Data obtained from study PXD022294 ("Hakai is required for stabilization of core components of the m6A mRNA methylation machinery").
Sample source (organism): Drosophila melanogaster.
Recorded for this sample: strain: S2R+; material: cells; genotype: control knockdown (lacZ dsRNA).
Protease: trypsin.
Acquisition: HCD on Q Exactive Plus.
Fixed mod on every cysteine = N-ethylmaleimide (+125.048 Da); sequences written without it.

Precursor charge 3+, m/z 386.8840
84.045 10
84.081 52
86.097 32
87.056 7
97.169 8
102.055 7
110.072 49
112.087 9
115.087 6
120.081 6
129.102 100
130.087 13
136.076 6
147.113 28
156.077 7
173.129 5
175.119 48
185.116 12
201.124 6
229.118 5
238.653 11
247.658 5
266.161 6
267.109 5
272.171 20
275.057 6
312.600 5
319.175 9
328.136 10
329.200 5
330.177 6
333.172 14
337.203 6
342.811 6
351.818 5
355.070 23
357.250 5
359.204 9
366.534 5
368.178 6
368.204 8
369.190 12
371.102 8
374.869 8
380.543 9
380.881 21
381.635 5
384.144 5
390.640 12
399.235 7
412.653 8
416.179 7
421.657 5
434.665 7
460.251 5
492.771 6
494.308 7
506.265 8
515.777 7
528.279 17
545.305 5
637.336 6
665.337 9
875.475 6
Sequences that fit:
1) RLEEHPLHK [almost certain, 99%]
Modified residues: none | Molecular formula: C51H83N17O14 | Calculated monoisotopic mass: 1157.6305 Da | Precursor error: -0.3 ppm | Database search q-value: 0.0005 | Protein: RNA helicase (Mtr4, Q9Y134) | Position in protein: 816-824 | Protein's organism: Drosophila melanogaster | Measured neutral mass: 1157.630 Da | Order not shown by the fragments: R1-E3, P6-L7
Annotation: 147.11 (y1) | 494.31 (y4) | 247.66 (y4(2+)) | 399.24 (b3) | 528.28 (b4) | 665.34 (b5) | 333.17 (b5(2+)) | 875.48 (b7) | 129.10 (y1-H2O) | 130.09 (y1-NH3) | 266.16 (y2-H2O) | 492.77 (y8-H2O(2+)) | 380.88 (p-H2O(3+)) | 84.05 (Imm-E-H2O) | 84.08 (Imm-K-NH3) | 86.10 (Imm-L/I) | 102.06 (Imm-E) | 110.07 (Imm-H) | 112.09 (Imm-R-NH3)